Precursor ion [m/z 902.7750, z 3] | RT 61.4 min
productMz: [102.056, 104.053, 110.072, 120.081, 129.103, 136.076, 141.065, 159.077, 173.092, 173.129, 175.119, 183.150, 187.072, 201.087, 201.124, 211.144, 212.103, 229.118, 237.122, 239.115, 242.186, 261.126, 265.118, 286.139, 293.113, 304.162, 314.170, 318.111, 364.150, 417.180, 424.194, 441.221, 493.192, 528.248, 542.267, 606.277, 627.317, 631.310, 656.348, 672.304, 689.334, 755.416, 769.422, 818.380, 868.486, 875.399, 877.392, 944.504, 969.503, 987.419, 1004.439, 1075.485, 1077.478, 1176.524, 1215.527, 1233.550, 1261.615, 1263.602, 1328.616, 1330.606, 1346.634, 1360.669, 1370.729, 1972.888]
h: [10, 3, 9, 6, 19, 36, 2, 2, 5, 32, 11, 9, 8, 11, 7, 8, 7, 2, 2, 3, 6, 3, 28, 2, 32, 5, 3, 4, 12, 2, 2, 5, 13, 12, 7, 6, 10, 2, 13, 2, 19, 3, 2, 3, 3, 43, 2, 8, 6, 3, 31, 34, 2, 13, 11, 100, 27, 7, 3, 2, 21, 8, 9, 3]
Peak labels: 102.06 -> imm. E; 104.05 -> imm. M; 110.07 -> imm. H; 120.08 -> imm. F; 136.08 -> imm. Y; 141.07 -> int GT-H2O; 159.08 -> int GT; 173.09 -> int TA; 175.12 -> y1; 183.15 -> int PI-CO; 187.07 -> int GE; 201.09 -> int EA; 201.12 -> int EV-CO; 211.14 -> int PI; 229.12 -> int EV; 239.12 -> int TH; 242.19 -> int LK; 265.12 -> a2; 286.14 -> int GEV; 293.11 -> b2; 304.16 -> y2; 314.17 -> int AEL; 318.11 -> int MGE; 364.15 -> b3; 417.18 -> int MGEV; 424.19 -> y3-NH3; 441.22 -> y3; 493.19 -> b4; 528.25 -> int PIMGE; 542.27 -> y4; 606.28 -> b5; 627.32 -> int PIMGEV; 631.31 -> b11^2; 672.30 -> y5-NH3; 689.33 -> y5; 818.38 -> y6; 875.40 -> y7; 944.50 -> b8; 987.42 -> y8-NH3; 1004.44 -> y8; 1075.49 -> y9; 1176.52 -> y10; 1215.53 -> y11-H2O; 1233.55 -> y11; 1261.62 -> b11; 1263.60 -> y23-NH3^2; 1328.62 -> y12-H2O; 1346.63 -> y12; 1360.67 -> b12
Top candidate: YEAELKPIMGEVIGTAEGEFTHER [99%]
Mods: none | Formula: C119H184N30O40S | Calculated monoisotopic mass: 2705.3007 Da | Matched intensity: 85% | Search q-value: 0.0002 | Protein: 5'-nucleotidase (TPE_0395, S6A2R0) | Residues the ladder does not order: Y1-E2, K6-I8, M9-E11

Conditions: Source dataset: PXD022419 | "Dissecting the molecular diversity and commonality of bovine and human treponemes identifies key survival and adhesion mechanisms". Conditions of this sample: organism: Treponema pedis; material: cell pellet. Digestion protease: trypsin. The data come from Q Exactive.